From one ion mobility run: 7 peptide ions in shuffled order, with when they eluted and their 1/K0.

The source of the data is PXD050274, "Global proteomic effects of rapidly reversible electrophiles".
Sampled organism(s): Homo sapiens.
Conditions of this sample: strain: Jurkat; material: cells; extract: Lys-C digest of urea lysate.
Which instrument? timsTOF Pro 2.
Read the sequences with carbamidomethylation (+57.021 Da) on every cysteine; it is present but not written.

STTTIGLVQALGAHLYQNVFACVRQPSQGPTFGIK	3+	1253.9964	51.2	1.248
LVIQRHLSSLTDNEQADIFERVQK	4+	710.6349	32.1	0.927
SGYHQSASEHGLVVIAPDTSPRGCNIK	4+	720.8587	25.4	0.961
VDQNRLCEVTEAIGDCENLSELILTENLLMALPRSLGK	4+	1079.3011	56.4	1.183
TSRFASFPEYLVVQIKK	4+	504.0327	37.4	0.734
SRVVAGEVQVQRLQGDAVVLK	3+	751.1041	29.8	0.962
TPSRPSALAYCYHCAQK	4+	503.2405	21.8	0.817